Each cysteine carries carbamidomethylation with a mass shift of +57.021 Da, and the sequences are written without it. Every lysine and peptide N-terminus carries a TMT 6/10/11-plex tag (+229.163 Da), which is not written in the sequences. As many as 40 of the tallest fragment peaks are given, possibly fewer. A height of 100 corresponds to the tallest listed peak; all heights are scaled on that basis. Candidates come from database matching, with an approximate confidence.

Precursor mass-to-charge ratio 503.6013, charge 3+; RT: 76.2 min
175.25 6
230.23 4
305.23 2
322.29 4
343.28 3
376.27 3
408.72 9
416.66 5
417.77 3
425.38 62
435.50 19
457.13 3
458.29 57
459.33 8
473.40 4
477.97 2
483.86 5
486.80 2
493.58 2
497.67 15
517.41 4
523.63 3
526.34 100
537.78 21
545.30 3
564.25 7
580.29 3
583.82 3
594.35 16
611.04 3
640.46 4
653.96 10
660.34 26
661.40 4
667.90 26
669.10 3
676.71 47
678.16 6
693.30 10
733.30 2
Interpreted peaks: 175.25 [y1] | 343.28 [b1] | 408.72 [b5^2] | 425.38 [y6^2] | 435.50 [y3] | 458.29 [b2] | 459.33 [b2 iso1] | 473.40 [b6^2] | 497.67 [p-H2O^3] | 526.34 [y8^2] | 537.78 [b7^2] | 545.30 [b3] | 564.25 [y4] | 583.82 [y9^2] | 594.35 [b8^2] | 660.34 [b4] | 661.40 [b4 iso1] | 667.90 [b9^2] | 693.30 [y5]
Peptide: IDSDREELFR 0.99
Formula: C62[13C]4H106N17[15N]O22
Error: -0.9 ppm
Intensity explained: 76%
Protein match: Xaa-Pro dipeptidase (PAPYR_15, A0ABQ8V168)
Location: 63-72

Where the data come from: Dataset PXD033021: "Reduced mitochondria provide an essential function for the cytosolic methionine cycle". The origin of the sample is Paratrimastix pyriformis. Sample conditions: material: cells; tmt channels: differential centrifugation subcellular fractions (LOPIT). The digest was prepared with trypsin. Acquisition: CID on Orbitrap Fusion. MS2 resolution: low (0.5 m/z tolerance).